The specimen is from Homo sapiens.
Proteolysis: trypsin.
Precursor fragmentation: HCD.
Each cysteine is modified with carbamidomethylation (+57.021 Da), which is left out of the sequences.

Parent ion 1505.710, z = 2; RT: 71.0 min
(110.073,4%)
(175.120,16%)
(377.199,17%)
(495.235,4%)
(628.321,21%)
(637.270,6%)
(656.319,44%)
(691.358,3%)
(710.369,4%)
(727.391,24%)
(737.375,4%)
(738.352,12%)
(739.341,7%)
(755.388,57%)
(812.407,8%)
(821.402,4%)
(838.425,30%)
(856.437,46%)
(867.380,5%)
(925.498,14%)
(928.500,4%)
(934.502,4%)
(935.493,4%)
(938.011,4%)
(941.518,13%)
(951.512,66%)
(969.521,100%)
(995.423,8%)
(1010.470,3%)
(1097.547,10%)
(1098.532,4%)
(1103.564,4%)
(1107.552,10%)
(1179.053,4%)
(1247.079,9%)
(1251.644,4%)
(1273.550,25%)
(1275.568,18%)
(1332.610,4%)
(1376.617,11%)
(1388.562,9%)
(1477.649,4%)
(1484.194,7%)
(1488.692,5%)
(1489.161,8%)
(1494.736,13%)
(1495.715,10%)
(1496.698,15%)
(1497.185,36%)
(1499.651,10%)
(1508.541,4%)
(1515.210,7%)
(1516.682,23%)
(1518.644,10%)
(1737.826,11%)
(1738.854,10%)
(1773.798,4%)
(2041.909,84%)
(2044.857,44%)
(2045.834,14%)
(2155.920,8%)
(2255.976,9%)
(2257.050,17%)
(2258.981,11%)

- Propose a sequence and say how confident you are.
  FLSNGHVTIPGQQDKDMFQETMEAMR (confidence 99%)

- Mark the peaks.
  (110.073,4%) immonium H
(175.120,16%) y(1)
(377.199,17%) y(3)
(495.235,4%) ?
(628.321,21%) a(6)
(637.270,6%) y(5)
(656.319,44%) b(6)
(691.358,3%) ?
(710.369,4%) ?
(727.391,24%) a(7)
(737.375,4%) b(7)-H2O
(738.352,12%) b(7)-NH3
(739.341,7%) ?
(755.388,57%) b(7)
(812.407,8%) ?
(821.402,4%) ?
(838.425,30%) b(8)-H2O
(856.437,46%) b(8)
(867.380,5%) y(7)
(925.498,14%) ?
(928.500,4%) ?
(934.502,4%) ?
(935.493,4%) ?
(938.011,4%) ?
(941.518,13%) ?
(951.512,66%) b(9)-H2O
(969.521,100%) b(9)
(995.423,8%) y(8)
(1010.470,3%) ?
(1097.547,10%) ?
(1098.532,4%) ?
(1103.564,4%) ?
(1107.552,10%) ?
(1179.053,4%) b(21)-NH3++
(1247.079,9%) ?
(1251.644,4%) b(12)
(1273.550,25%) y(10)
(1275.568,18%) ?
(1332.610,4%) ?
(1376.617,11%) ?
(1388.562,9%) y(11)
(1477.649,4%) ?
(1484.194,7%) ?
(1488.692,5%) ?
(1489.161,8%) ?
(1494.736,13%) b(14)
(1495.715,10%) ?
(1496.698,15%) prec-H2O++
(1497.185,36%) prec-NH3++
(1499.651,10%) y(12)-NH3
(1508.541,4%) ?
(1515.210,7%) ?
(1516.682,23%) y(12)
(1518.644,10%) ?
(1737.826,11%) b(16)
(1738.854,10%) ?
(1773.798,4%) ?
(2041.909,84%) y(17)
(2044.857,44%) ?
(2045.834,14%) ?
(2155.920,8%) ?
(2255.976,9%) y(19)
(2257.050,17%) ?
(2258.981,11%) ?